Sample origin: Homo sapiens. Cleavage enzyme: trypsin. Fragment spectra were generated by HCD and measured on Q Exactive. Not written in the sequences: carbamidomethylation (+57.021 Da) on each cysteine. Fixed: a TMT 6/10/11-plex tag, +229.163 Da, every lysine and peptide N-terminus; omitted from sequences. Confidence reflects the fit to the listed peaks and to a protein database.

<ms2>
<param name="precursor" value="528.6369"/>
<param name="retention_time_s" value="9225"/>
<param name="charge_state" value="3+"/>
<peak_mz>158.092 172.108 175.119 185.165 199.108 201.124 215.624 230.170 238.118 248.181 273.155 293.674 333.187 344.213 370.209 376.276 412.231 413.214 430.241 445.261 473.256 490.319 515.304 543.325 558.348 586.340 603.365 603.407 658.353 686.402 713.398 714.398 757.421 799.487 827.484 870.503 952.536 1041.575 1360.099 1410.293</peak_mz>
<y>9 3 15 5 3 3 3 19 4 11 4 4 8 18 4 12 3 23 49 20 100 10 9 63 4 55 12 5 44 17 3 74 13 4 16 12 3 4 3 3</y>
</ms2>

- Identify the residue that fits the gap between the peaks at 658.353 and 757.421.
  With a residue mass of 99.068, valine (V) matches the gap of 99.068.

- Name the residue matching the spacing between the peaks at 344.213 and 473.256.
  It works out to 129.043, which fits glutamate (E) (residue mass 129.043).

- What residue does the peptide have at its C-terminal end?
  R = arginine.

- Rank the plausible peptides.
  NELQLVDLPTGR
ID confidence: 0.99

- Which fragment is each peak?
  * 473.26 = b2
* 714.40 = b4
* 543.33 = y5
* 586.34 = b3
* 430.24 = y4
* 658.35 = y6
* 413.21 = y4-17
* 445.26 = a2
* 230.17 = cleaved tag
* 344.21 = b1
* 686.40 = a4
* 827.48 = b5
* 175.12 = y1
* 757.42 = y7
* 870.50 = y8
* 158.09 = y1-17
* 333.19 = y3
* 799.49 = a5
* 1041.58 = b7
* 558.35 = a3
* 370.21 = y7-18^2+
* 199.11 = int(PT)
* 215.62 = y4^2+
* 412.23 = y4-18

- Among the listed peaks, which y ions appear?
  y1, y3, y4, y5, y6, y7 and y8.

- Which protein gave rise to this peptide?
  WD repeat-containing protein 11 (WDR11, Q9BZH6), residues 545 to 556.

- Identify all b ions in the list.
  b1, b2, b3, b4, b5 and b7.